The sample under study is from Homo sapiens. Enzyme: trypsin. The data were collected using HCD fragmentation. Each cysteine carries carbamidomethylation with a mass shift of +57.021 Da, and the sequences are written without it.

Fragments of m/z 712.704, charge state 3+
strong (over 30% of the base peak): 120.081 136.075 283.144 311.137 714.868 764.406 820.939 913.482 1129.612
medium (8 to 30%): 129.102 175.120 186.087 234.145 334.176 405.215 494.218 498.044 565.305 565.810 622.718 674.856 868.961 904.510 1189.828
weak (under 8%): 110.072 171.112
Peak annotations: {"234.145": "y2", "904.510": "y8", "1129.612": "y10", "565.305": "y10 2+", "714.868": "y13 2+", "764.406": "y14 2+", "820.939": "y15 2+", "913.482": "y17 2+", "311.137": "b2", "129.102": "y1-H2O", "283.144": "a2", "186.087": "internal GQ", "120.081": "immonium F", "136.075": "immonium Y", "565.810": "y10 2+ isotope"}
Best candidate: FYGQLVGNQPQNGRMLVSK - very likely
Molecular formula: C94H150N28O27S
Matched intensity: 84%
Bonds covered: 7 of 18
Protein: Probable E3 ubiquitin-protein ligase DTX3 (DTX3, Q8N9I9)
Organism: Homo sapiens
Stretches of unproven order: F1-Y2, G3-Q4, G7-Q9, P10-Q11, N12-V17, S18-K19